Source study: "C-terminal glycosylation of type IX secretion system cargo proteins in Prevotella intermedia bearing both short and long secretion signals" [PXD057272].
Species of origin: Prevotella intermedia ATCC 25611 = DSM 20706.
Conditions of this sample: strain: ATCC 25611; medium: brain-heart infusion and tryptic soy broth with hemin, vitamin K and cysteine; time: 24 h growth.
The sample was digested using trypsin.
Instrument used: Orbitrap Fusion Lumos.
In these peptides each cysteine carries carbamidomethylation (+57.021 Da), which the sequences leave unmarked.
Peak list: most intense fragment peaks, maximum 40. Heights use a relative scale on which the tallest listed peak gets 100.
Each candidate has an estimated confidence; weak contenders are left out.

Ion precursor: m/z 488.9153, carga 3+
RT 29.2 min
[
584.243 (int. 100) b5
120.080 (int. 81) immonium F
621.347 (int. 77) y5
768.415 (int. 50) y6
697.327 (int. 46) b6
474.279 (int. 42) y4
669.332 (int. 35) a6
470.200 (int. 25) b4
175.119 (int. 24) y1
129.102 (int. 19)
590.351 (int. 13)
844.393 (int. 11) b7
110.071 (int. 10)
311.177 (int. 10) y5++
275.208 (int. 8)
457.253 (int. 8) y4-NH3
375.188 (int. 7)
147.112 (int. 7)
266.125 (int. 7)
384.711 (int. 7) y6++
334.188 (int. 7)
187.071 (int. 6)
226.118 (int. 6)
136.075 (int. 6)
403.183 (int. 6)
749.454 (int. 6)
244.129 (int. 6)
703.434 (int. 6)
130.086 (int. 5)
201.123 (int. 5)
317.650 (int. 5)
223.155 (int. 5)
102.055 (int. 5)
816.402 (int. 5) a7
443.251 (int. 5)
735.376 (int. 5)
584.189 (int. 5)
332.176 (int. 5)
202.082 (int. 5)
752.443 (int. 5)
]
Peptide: (+26)-RDGDNIFFGNKR
Confidence in the match: 0.75
Next best: nothing close
Neutral mass: 1463.724 Da